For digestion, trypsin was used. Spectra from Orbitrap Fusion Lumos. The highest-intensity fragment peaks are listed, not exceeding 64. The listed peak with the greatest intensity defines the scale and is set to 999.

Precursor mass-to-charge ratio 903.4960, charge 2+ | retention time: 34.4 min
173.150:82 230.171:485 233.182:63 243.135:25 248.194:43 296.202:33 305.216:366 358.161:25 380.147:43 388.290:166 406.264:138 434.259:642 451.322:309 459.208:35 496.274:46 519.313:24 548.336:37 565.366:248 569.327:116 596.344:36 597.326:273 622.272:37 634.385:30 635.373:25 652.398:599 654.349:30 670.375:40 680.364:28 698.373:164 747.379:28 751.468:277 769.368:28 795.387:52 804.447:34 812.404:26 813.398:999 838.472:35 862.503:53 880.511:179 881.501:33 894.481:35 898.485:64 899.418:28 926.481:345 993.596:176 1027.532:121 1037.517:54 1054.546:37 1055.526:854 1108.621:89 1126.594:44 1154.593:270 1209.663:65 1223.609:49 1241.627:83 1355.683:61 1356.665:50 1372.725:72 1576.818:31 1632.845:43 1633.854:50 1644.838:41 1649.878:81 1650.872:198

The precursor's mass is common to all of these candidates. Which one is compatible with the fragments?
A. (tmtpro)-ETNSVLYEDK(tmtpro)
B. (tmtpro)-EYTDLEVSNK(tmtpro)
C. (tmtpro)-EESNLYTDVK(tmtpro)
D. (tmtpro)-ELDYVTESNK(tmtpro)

Result: B, (tmtpro)-EYTDLEVSNK(tmtpro). The b and y ion matches total 4 for A, 18 for B, 4 for C and 8 for D.

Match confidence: 99%
Annotated peaks:
451.32,y_1
565.37,y_2
652.40,y_3
751.47,y_4
880.51,y_5
993.60,y_6
1108.62,y_7
1209.66,y_8
1372.73,y_9
434.26,b_1
597.33,b_2
698.37,b_3
813.40,b_4
926.48,b_5
1055.53,b_6
1154.59,b_7
1241.63,b_8
1355.68,b_9
548.34,y_2-NH3
634.39,y_3-H2O
635.37,y_3-NH3
862.50,y_5-H2O
680.36,b_3-H2O
795.39,b_4-H2O
1037.52,b_6-H2O
1223.61,b_8-H2O
406.26,a_1
569.33,a_2
670.38,a_3
898.49,a_5
1027.53,a_6
1126.59,a_7
894.48,prec-H2O²⁺
243.14,int(LE)
358.16,int(DLE)
380.15,int(YTD)
459.21,int(TDLE)
305.22,cleaved tag